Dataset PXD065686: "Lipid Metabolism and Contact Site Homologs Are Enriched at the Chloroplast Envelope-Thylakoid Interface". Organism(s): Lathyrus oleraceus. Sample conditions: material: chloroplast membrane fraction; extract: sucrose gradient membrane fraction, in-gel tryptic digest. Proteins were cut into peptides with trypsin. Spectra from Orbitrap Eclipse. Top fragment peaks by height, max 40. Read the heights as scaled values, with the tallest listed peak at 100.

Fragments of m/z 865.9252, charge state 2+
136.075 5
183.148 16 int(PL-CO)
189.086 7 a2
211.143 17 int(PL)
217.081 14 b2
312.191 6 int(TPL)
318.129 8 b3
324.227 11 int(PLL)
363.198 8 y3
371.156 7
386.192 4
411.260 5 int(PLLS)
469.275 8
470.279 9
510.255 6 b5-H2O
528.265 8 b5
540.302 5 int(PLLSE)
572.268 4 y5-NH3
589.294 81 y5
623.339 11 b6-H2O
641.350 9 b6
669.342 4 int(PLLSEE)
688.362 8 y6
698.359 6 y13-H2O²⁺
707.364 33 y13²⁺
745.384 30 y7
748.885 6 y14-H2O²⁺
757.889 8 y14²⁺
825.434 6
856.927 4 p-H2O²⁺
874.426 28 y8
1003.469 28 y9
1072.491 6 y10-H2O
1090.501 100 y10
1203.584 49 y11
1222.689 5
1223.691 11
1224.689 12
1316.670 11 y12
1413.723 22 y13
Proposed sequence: SETPLLSEEGVPESTR (0.99)
Chemical formula: C72H119N19O30
Calculated monoisotopic mass: 1729.8370 Da
Precursor mass error: -0.7 ppm
Explained intensity: 89%
Bonds covered: 11 of 15
From protein: Preprotein translocase subunit scy2 (KIW84_032227, A0A9D5AWC1)
Position in protein: 63-78
Species: Pisum sativum
Neutral mass: 1729.836 Da